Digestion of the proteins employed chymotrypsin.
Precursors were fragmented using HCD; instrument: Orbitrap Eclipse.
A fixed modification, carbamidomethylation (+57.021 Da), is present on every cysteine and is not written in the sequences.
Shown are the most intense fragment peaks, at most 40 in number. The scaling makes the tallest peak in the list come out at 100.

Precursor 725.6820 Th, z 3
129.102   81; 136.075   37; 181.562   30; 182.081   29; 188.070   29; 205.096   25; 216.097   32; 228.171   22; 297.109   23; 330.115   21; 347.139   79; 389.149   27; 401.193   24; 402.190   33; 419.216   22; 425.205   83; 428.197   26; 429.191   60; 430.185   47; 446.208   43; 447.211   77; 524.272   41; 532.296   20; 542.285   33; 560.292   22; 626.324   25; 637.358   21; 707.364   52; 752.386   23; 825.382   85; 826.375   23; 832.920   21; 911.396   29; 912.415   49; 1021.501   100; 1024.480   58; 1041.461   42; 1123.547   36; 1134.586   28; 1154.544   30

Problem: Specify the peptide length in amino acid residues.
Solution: Residues: 18.

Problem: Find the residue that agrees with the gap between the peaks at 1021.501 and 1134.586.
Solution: The two peaks differ by 113.085; this matches leucine or isoleucine (L/I), residue mass 113.084.

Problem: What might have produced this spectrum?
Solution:
1) AKFEEYGPVIECDIVKDY (99%)

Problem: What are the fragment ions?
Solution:
ion	m/z
y1	182.081
y2	297.109
y3	425.205
y4	524.272
y5	637.358
y6	752.386
y7	912.415
y8	1041.461
y9	1154.544
b7	825.382
b9	1021.501
b10	1134.586
internal CDI	389.149
immonium Y	136.075

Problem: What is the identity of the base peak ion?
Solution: The peak at m/z 1021.501 is b9: the first 9 residues (AKFEEYGPV), charge 1+.

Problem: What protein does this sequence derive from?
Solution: RNA-binding protein 4B (RBM4B, Q9BQ04), residues 96 to 113; it is shared, with other genes numbering 1.